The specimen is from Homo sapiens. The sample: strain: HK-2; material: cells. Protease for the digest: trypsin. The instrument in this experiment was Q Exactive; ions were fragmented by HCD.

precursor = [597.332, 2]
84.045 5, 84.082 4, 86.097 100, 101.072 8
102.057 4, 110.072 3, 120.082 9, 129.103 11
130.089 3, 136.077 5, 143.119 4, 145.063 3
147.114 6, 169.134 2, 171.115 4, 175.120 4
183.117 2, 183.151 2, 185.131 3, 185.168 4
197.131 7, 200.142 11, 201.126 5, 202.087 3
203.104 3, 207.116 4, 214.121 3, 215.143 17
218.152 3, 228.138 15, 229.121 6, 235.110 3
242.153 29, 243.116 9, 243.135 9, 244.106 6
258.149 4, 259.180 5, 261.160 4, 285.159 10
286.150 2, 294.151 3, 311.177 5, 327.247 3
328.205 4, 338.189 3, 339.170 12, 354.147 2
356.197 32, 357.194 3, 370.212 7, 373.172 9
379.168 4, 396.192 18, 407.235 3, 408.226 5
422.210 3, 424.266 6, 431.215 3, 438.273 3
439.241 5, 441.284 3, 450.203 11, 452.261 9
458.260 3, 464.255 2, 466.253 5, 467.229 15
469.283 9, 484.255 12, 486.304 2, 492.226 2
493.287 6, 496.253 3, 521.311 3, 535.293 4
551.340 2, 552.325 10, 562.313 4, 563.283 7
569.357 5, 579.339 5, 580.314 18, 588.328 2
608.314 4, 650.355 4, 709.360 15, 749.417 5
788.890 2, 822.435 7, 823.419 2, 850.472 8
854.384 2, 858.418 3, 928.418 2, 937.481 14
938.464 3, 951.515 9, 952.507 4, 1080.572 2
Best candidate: LETTVEIFNK
Reliability: 99%
Lower-ranked matches: nothing close
Explained intensity: 30%
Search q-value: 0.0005
Protein match: Vacuolar protein sorting-associated protein 35 (VPS35, Q96QK1)
Protein's organism: Homo sapiens
Specificity: one end was not made by the enzyme
Order not fixed by the main ion series: none
Peaks accounted for: 84.045 = immonium E-H2O | 84.082 = immonium K-NH3 | 86.097 = immonium L/I | 102.057 = immonium E | 120.082 = immonium F | 129.103 = y1-H2O | 130.089 = y1-NH3 | 147.114 = y1 | 215.143 = a2 | 243.135 = b2 | 261.160 = y2 | 408.226 = y3 | 431.215 = ETTV internal | 521.311 = y4 | 588.328 = precursor-H2O++ | 650.355 = y5 | 749.417 = y6 | 850.472 = y7 | 951.515 = y8 | 1080.572 = y9